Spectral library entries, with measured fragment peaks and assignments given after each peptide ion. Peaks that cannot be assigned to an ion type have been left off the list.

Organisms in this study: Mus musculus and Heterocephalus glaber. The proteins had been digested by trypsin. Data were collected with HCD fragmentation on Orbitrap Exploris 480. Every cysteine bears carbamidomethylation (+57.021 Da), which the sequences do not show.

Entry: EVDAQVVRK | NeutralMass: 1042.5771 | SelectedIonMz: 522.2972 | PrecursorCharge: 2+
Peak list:
129.103 8 [y1-18],
147.113 8 [y1],
159.077 6 [internal DA-28],
187.072 4 [internal DA],
200.104 8 [internal AQ],
201.124 79 [a2],
211.109 23 [b2-18],
229.119 12 [b2],
303.214 16 [y2],
306.695 3 [y5-17^2],
315.131 5 [internal DAQ],
326.135 31 [b3-18],
344.144 8 [b3],
350.729 10 [y6^2],
385.254 6 [y3-17],
397.173 12 [b4-18],
402.283 32 [y3],
408.243 21 [y7^2],
414.200 6 [internal VDAQ],
457.776 5 [y8^2],
501.354 41 [y4],
513.296 27 [parent-18^2],
525.231 5 [b5-18],
543.242 3 [b5],
612.382 10 [y5-17],
629.409 44 [y5],
683.422 4 [y6-17],
700.451 42 [y6],
798.453 8 [y7-17],
815.474 100 [y7]
Reliability: near certain

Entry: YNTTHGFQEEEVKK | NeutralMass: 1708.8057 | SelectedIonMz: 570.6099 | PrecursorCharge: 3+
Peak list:
110.072 9 [imm H],
129.102 34 [y1-18],
130.086 6 [y1-17],
136.076 100 [imm Y],
147.113 12 [y1],
195.087 3 [internal HG],
228.172 3 [internal VK],
239.116 3 [internal TH],
250.121 3 [a2],
261.087 4 [b2-17],
275.208 13 [y2],
278.115 9 [b2],
340.164 3 [internal TTH],
374.275 6 [y3],
388.139 3 [internal EEE],
397.182 7 [internal TTHG],
503.321 6 [y4],
606.810 3 [y10-18^2],
615.808 24 [y10^2],
632.363 9 [y5],
666.333 5 [y11^2],
666.835 6 [y11^2+i],
716.856 11 [y12^2],
743.381 5 [y6-18],
761.402 9 [y6],
764.874 3 [y13-18^2],
765.371 16 [y13-17^2],
773.877 21 [y13^2],
872.452 4 [y7-17],
889.469 6 [y7],
1076.529 3 [y9-17],
1093.557 17 [y9],
1230.626 4 [y10]
Reliability: near certain

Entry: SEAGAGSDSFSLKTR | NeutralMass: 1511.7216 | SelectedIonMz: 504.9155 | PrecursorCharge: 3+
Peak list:
175.120 9 [y1],
189.087 100 [a2],
217.082 83 [b2],
276.167 14 [y2],
290.101 10 [internal SDS],
404.261 17 [y3],
419.744 20 [y7^2],
477.260 13 [y8^2],
517.348 19 [y4],
520.773 22 [y9^2],
540.282 16 [y10-18^2],
549.284 67 [y10^2],
575.798 10 [y11-18^2],
584.805 36 [y11^2],
604.387 43 [y5],
613.313 36 [y12^2],
751.447 30 [y6],
838.479 51 [y7],
953.507 42 [y8],
1040.531 25 [y9],
1097.557 29 [y10]
Reliability: near certain